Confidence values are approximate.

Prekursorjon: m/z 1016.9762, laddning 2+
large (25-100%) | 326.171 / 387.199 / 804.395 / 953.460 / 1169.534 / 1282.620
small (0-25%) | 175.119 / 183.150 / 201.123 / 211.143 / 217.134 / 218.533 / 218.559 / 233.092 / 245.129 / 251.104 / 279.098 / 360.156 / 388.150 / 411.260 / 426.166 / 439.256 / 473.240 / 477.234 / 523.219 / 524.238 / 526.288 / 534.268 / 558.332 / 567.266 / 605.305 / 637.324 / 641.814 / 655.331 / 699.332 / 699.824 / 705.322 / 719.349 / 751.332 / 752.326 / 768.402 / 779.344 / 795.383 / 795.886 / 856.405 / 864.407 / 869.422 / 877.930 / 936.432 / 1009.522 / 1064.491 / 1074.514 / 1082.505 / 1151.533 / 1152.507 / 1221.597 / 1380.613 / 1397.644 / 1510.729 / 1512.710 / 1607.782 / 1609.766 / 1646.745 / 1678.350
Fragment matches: y1 175.119, y3 387.199, y4 534.268, y5 605.305, y6 719.349, y7 856.405, y8 953.460, y8++ 477.234, y9 1082.505, y10 1169.534, y11 1282.620, y11++ 641.814, y12 1397.644, y12++ 699.332, y13 1510.729, y14 1607.782, y14++ 804.395, y15++ 877.930, b2 279.098, b3 426.166, b4 523.219, b6 751.332, b7 864.407, b14 1646.745, y8-NH3 936.432, y9-H2O 1064.491, y10-H2O 1151.533, y10-NH3 1152.507, y12-NH3 1380.613, y14-H2O++ 795.383, y14-NH3++ 795.886, y15-NH3++ 869.422, a2 251.104, int(PL-CO) 183.150, int(IS) 201.123, int(PL) 211.143, int(FP-CO) 217.134, int(FP) 245.129, int(PLD) 326.171, int(DFP) 360.156, int(PLDI) 439.256, int(DFPL) 473.240, int(PLDIS) 526.288, int(PHNAF) 567.266, int(PLDISE) 655.331
Potential peptides:
#1 YDFPLDISEPHNAFPDR | 0.99
Mods: none; Chemical formula: C93H129N23O29; Bond coverage: 14 of 16; From protein: Larval serum protein 1 gamma chain (Lsp1gamma, P11997); Protein positions: 653-669; Neutral mass: 2031.938 Da; Residues the ladder does not order: Y1-D2, P15-D16

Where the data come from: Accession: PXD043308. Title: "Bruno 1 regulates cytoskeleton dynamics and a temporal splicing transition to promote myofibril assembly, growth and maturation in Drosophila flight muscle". The sample was taken from Drosophila melanogaster. The sample: material: flight muscle. Protease used: trypsin. Fragmentation: HCD; instrument: Q Exactive HF.